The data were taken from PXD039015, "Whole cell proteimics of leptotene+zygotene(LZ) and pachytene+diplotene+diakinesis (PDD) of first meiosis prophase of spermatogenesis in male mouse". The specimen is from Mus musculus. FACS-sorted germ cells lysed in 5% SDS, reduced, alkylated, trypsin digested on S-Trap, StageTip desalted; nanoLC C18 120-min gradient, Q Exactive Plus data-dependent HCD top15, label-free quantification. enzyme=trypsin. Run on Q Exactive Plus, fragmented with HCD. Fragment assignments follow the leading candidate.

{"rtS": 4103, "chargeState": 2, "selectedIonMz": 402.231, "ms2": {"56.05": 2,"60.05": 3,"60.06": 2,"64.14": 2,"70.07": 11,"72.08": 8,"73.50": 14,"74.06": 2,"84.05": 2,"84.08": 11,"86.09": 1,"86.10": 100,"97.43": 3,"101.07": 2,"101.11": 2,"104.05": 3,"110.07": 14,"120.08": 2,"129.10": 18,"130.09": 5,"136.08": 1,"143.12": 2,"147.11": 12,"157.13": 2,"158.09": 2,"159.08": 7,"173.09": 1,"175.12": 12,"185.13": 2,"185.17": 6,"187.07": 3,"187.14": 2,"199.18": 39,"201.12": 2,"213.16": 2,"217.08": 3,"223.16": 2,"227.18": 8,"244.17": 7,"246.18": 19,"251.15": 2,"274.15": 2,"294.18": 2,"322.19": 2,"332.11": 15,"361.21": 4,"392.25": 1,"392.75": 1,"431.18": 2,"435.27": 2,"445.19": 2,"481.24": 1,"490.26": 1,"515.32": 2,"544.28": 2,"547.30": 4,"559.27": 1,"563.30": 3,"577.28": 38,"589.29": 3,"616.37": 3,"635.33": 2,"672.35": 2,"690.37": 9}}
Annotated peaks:
- Imm-L/I, 86.10
- a_2, 199.18
- y_5, 577.28
- y_2, 246.18
- y_1-H2O, 129.10
- int SED, 332.11
- y_1, 147.11
- Imm-K-NH3, 84.08
- y_6, 690.37
- b_2, 227.18
- Imm-V, 72.08
- y_1-NH3, 130.09
- y_3, 361.21
- Imm-S, 60.05
- int SE, 217.08
- int SEDV, 431.18
- int ISED, 445.19
- Imm-E-H2O, 84.05
- int IS, 201.12
- y_6-H2O, 672.35
- Imm-K, 101.11
Possible peptides:
1) LISEDVK: 0.65
2) LLSEDVK: 0.30
These differ only by I and L, which have the same mass.
Precursor neutral mass: 802.447 Da